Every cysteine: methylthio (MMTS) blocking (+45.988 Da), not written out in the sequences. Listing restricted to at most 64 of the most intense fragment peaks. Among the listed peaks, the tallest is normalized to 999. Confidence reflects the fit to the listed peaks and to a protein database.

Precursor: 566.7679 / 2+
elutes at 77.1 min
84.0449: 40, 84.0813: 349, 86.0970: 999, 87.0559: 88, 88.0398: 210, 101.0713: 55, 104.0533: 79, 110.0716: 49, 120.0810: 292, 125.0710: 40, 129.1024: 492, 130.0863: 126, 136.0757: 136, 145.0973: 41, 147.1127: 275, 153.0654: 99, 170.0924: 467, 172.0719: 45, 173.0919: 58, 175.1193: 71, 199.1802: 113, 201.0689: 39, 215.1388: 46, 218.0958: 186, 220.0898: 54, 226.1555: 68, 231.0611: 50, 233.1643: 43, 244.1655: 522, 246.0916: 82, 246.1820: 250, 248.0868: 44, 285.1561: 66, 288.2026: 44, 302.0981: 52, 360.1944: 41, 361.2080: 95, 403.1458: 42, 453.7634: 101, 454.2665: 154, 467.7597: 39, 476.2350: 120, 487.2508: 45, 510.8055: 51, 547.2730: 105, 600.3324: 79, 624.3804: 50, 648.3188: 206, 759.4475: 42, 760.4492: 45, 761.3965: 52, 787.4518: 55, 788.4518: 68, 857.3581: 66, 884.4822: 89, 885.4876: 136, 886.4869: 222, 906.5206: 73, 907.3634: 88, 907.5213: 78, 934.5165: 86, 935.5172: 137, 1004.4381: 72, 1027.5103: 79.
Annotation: immonium E-H2O at 84.0449, immonium K-NH3 at 84.0813, immonium L/I at 86.0970, immonium Q at 101.0713, immonium F at 120.0810, immonium Y at 136.0757, y1 at 175.1193, y2 at 288.2026, y6 at 857.3581, y7 at 1004.4381
Best hit: KFCQYEIR - confident
Modified residues: only the fixed ones; Formula: C50H77N13O13S2; Precursor mass error: +0.6 ppm; Explained intensity: 26%; Backbone bonds with an ion: 4 of 7; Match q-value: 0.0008; Precursor neutral mass: 1131.521 Da

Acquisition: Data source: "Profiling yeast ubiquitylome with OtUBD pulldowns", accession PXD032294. Source species: Saccharomyces cerevisiae. Proteins were subjected to digestion with trypsin. Note that the instrument was Q Exactive.